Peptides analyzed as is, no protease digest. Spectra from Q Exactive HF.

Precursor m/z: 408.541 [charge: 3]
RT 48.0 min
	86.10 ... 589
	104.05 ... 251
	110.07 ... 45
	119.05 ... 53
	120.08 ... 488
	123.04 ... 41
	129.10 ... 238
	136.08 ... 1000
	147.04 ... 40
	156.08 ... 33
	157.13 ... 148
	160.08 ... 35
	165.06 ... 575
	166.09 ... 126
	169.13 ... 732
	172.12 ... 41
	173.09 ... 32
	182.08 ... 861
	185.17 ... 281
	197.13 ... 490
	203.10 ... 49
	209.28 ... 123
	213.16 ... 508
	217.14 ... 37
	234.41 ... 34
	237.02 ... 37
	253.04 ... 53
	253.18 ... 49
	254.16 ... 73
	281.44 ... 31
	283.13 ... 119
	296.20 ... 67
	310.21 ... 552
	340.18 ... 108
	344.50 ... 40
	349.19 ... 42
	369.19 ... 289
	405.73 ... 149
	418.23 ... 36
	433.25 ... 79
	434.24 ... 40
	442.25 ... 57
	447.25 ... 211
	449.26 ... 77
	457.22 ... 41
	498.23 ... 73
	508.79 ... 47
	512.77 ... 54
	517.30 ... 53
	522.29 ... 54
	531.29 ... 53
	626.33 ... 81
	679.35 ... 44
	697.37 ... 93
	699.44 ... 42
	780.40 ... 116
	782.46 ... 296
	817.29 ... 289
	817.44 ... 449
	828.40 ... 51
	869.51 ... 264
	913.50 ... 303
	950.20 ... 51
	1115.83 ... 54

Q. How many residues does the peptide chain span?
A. Number of residues: 10.

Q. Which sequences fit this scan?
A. RPDEKAIMTY (prob. 99%)

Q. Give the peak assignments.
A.
ion	m/z
imm L/I	86.10
imm M	104.05
imm Y	136.08
y1	182.08
b2	254.16
y2	283.13
b6-H2O++	340.18
b6++	349.19
b3	369.19
b7++	405.73
b4	498.23
b9-H2O++	512.77
b5	626.33
b6-H2O	679.35
b6	697.37

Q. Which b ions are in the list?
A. b2, b3, b4, b5, b6 and b7.

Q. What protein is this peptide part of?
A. Alpha-actinin-1 (ACTN1, P12814), residues 232 to 241; the same sequence is also encoded elsewhere (other genes: 1).

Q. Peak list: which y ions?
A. y1 and y2.

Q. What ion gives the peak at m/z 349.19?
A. For m/z 349.19, the assignment is b6++: the first 6 residues (RPDEKA), charge 2+.